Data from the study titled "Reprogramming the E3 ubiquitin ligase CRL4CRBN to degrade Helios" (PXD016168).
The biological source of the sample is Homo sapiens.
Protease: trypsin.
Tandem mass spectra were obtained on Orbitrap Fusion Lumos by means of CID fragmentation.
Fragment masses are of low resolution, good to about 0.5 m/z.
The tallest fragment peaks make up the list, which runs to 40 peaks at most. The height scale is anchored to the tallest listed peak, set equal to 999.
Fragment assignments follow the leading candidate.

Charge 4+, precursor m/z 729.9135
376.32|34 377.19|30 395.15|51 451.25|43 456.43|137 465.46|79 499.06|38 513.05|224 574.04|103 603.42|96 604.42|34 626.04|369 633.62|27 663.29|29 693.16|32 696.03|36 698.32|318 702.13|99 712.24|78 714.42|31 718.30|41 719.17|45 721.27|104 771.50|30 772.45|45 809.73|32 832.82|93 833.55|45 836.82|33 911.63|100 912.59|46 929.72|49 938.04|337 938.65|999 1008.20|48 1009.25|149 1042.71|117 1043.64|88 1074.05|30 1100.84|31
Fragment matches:
y14(2+) 832.82
y16(2+) 938.04
y16(3+) 626.04
b3 603.42
b5 771.50
b8 1042.71
b7-18 911.63
b3 13C 604.42
b7-18 13C 912.59
b8 13C 1043.64
Match: (+229.16)-IPYPAGTLPNPLLPHPLHENEVLR
How sure: 90%
Not ruled out: none
Chemical formula: C133[13C]4H215N34[15N]O35
Intensity explained: 30%
Bonds covered: 4 of 23
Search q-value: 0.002
From protein: Atrophin-1 (ATN1, P54259)
Location: 1092-1115
Protein's organism: Homo sapiens